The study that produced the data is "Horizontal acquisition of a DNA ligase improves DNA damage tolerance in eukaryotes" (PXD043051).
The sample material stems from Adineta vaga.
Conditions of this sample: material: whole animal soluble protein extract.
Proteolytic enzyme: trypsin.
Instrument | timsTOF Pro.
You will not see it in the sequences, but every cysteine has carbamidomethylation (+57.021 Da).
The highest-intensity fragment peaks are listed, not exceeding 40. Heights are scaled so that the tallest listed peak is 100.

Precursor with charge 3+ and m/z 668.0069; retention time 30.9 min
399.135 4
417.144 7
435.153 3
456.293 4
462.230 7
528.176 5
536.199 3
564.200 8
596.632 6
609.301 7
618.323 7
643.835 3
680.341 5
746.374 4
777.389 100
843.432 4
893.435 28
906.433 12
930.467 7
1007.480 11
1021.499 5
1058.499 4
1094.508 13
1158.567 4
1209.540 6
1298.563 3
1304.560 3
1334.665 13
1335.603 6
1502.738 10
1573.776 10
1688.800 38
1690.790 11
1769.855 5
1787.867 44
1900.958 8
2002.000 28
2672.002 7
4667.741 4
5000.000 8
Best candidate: TLVDASEKHQFQTEVNR
Estimated confidence: confident
Mods: none; Chemical formula: C85H136N26O30; Calculated monoisotopic mass: 2000.9916 Da; Matched intensity: 37%; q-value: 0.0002
Ion assignments: 1787.867: y15; 1688.800: y14; 2002.000: p; 1573.776: y13; 1502.738: y12; 1900.958: y16; 618.323: y5; 596.632: y15³⁺; 1021.499: y8; 1769.855: y15-H2O; 746.374: y6; 1158.567: y9; 643.835: y10²⁺